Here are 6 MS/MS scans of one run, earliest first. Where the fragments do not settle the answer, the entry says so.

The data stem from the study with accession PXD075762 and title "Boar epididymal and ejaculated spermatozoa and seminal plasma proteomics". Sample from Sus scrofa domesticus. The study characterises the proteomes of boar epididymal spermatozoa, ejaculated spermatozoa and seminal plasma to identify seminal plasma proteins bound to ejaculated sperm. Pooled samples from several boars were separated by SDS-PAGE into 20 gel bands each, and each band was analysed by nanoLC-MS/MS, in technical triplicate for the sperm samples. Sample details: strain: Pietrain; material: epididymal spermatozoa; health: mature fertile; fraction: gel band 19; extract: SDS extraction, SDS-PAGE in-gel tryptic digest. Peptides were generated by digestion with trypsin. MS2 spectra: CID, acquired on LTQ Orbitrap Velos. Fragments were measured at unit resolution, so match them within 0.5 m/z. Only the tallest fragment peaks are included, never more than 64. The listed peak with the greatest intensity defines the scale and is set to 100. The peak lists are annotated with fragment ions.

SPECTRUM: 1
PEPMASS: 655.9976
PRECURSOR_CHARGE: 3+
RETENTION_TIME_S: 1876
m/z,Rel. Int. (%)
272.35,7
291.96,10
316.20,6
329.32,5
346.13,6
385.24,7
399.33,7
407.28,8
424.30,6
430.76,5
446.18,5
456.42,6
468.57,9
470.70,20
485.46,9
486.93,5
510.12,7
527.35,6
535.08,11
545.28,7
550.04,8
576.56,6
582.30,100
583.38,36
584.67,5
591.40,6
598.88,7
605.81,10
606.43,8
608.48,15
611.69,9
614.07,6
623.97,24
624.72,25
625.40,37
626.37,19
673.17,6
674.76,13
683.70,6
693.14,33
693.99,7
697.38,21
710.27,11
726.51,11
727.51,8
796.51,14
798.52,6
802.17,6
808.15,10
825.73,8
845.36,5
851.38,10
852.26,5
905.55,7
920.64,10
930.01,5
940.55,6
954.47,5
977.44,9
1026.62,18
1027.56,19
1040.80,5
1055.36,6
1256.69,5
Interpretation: unidentified

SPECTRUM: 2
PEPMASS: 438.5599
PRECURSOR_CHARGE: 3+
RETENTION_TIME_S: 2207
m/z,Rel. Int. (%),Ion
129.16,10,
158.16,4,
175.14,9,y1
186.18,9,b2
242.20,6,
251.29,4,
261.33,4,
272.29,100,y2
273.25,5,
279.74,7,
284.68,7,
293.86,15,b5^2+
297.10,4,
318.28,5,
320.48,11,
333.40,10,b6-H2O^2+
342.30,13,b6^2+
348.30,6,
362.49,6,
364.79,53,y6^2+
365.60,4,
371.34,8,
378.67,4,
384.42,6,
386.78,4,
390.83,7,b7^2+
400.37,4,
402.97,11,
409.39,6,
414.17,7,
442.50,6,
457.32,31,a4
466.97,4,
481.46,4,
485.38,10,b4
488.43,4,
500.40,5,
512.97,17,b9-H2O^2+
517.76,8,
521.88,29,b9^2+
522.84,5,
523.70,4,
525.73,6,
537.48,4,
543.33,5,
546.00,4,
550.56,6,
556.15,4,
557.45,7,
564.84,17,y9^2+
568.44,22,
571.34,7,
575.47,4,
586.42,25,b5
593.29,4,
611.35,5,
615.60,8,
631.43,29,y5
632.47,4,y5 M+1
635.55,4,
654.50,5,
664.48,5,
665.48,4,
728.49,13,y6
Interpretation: GKW(ox)PTPPFDPR
Estimated confidence: 60%
Not ruled out: GKWP(ox)TPPFDPR, 15%
These differ only in where the modification sits.

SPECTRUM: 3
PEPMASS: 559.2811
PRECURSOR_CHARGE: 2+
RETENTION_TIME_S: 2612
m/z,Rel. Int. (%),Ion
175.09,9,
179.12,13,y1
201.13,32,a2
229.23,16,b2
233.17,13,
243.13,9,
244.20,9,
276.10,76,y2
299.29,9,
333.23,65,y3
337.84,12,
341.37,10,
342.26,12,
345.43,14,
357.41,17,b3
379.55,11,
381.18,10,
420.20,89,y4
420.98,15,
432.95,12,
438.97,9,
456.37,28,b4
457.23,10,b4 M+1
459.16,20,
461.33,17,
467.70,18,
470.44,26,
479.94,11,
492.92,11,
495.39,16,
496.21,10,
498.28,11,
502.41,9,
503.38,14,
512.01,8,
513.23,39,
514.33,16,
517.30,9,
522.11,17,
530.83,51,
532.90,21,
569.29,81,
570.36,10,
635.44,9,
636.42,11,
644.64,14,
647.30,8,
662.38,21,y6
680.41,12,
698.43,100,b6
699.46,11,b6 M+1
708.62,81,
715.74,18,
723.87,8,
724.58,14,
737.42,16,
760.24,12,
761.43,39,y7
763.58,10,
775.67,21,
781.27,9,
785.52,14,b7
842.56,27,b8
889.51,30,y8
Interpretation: DIKVIQ(deam)SGPC(cam)
Estimated confidence: 98%

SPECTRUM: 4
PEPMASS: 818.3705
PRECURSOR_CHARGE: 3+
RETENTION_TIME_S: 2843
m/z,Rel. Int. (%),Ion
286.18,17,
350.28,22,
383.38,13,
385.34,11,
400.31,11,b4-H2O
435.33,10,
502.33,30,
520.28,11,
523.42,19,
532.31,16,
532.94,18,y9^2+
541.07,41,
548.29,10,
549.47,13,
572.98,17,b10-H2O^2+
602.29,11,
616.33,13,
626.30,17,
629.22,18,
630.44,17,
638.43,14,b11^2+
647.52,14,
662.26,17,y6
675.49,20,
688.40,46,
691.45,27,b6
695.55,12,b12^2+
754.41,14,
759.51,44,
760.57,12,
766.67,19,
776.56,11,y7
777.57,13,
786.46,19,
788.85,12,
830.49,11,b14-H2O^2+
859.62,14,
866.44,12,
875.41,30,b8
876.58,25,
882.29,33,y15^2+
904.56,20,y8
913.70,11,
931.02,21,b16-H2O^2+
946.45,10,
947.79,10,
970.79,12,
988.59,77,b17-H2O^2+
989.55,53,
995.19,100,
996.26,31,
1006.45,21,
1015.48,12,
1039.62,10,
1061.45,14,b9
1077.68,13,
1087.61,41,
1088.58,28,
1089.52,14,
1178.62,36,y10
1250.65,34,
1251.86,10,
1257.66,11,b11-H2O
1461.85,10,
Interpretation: RGM(ox)GAW(ox)PSWTLNC(cam)QNSDTLAR
Estimated confidence: 25%

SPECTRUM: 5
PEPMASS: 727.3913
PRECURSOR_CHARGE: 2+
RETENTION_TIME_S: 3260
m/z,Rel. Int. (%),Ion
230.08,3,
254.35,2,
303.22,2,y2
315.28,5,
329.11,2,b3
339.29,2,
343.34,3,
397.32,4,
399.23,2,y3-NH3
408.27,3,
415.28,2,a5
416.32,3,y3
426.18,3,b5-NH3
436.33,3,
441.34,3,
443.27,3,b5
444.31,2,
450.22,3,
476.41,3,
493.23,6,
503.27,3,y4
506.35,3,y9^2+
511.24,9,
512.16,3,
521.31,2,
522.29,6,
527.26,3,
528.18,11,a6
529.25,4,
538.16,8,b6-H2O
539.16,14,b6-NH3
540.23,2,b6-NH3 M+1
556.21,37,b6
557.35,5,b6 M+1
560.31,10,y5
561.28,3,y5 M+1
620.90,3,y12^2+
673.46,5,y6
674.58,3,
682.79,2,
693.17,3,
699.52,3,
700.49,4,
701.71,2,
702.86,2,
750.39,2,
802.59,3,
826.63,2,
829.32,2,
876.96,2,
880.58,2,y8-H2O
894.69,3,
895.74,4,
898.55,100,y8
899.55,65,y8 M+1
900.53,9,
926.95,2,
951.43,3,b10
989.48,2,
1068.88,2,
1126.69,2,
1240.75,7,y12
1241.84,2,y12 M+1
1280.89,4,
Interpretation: NVN(deam)GGIPQLGSLQR
Estimated confidence: 98%

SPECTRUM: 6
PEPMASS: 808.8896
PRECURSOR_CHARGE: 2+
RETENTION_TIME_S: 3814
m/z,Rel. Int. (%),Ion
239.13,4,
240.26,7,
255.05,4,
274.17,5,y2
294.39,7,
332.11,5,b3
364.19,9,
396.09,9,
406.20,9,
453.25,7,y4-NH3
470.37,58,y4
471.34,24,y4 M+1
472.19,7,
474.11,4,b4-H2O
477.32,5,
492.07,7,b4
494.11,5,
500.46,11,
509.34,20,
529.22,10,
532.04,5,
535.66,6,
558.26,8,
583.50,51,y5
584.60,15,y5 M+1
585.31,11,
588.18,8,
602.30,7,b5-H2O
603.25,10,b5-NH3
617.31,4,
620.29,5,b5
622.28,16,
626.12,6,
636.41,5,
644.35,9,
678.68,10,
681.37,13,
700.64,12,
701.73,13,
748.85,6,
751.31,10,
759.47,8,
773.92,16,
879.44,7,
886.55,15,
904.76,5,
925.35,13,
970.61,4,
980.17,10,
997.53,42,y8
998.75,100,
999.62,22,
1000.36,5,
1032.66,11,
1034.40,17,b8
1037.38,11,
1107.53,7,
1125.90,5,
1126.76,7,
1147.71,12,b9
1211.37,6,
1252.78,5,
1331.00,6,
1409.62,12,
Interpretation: TDDC(cam)QPW(diox)VLPVVR
Estimated confidence: 85%